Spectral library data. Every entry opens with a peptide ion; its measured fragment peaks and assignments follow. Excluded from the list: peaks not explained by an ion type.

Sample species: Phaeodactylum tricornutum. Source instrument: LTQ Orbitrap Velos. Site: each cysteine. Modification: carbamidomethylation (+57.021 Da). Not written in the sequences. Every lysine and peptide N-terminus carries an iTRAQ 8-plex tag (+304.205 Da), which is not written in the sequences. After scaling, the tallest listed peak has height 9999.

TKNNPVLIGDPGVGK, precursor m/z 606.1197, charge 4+
155.082: 2727 internal-PG
254.150: 779 internal-PGV
270.108: 393 internal-GDP
304.207: 386 y3++
305.215: 423 tag ion
381.243: 3623 y5++
419.783: 394 b2++
451.315: 2607 y1
476.802: 791 b3++
508.337: 9999 y2
533.824: 6816 b4++
582.350: 2323 b5++
623.371: 423 b6-NH3++
631.885: 9286 b6++
664.427: 2749 y4
688.427: 7997 b7++
744.969: 2634 b8++
761.480: 2861 y5
773.477: 649 b9++
830.993: 6684 b10++
908.030: 1594 b12++
933.524: 423 y7
1066.646: 679 b4
Posterior probability: 99%

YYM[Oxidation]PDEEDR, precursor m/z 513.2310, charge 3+
136.076: 4921 Imm-Y
175.119: 2298 y1
290.146: 777 y2
380.659: 952 y6++
419.188: 619 y3
440.276: 500 a1
468.272: 5746 b1
491.897: 4834 precursor-CH4SO+++
548.231: 2856 y4
603.340: 1135 a2
631.336: 5507 b2
663.259: 1798 y5
742.300: 330 y6-H2O
743.286: 447 y6-NH3
760.312: 9999 y6
778.373: 811 b3
843.356: 408 y7-CH4SO
Posterior probability: 99%

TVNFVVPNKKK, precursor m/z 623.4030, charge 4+
406.258: 1059 b1
451.315: 4432 y1
509.671: 4009 y5+++
619.141: 1012 precursor-NH3++++
619.366: 4121 b3
764.004: 9999 y5++
766.437: 4644 b4
813.540: 2004 y6++
865.507: 3507 b5
964.570: 1976 b6
Posterior probability: 99%

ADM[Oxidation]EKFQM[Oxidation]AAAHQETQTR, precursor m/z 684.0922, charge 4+
110.071: 1655 Imm-H
175.119: 719 y1
450.220: 2507 y7++
491.272: 1181 b2
505.273: 943 y4
600.332: 1703 b5++
634.316: 2062 y5
668.093: 7201 precursor-CH4SO++++
668.345: 9999 precursor-CH4SO++++ M+1
673.860: 758 b6++
737.890: 1031 b7++
744.363: 612 y6-H2O
762.375: 4055 y6
899.435: 2502 y7
917.973: 648 b11++
970.473: 1745 y8
1041.512: 853 y9
1112.544: 623 y10
1195.581: 502 y11-CH4SO
Posterior probability: 99%